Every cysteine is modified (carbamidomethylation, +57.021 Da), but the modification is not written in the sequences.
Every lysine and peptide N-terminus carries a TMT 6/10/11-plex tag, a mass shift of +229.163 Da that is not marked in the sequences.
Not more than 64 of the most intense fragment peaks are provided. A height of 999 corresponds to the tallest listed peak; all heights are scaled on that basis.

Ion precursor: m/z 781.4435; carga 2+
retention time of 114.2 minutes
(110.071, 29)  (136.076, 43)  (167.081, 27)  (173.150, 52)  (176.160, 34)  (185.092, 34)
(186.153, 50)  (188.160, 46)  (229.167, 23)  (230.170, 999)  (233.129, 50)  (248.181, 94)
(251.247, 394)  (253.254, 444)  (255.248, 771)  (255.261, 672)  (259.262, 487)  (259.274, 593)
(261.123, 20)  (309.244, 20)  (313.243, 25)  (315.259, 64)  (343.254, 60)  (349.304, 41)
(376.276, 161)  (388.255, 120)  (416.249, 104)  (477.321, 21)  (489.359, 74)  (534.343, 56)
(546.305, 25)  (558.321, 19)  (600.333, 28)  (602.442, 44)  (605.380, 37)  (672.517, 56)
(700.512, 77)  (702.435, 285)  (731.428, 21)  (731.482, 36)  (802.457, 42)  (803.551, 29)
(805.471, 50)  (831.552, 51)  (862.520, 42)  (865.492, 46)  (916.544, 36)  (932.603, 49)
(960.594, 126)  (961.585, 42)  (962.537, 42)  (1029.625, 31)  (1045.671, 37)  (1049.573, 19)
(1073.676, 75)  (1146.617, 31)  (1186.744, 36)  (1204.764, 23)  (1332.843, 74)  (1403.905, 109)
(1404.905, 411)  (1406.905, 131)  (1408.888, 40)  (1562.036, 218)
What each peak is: Imm-Y 136.076 | whole tag 230.170 | y1 376.276 | a1 388.255 | b1 416.249 | y2 477.321 | y3 534.343 | b3 600.333 | y4 605.380 | y5 702.435 | y6 865.492 | y7 962.537 | y8 1049.573 | y9 1146.617
Hits: {"WPSPYPAGTK": "90%"}
Calculated mass: 1560.8706 Da
Explained intensity: 25%
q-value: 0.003
Precursor neutral mass: 1560.872 Da
Peptide ends: one end was not made by the enzyme

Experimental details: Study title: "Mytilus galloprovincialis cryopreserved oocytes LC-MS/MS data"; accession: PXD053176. The sample was obtained from Mytilus galloprovincialis. Conditions of this sample: material: oocytes; multiplexed conditions: seawater control, DMSO 1.5 M, ethylene glycol 1.5 M, each cryoprotectant with flash freezing or monitored slow freezing; fraction: 7. Proteins were proteolysed with trypsin. MS used: LTQ Orbitrap Elite.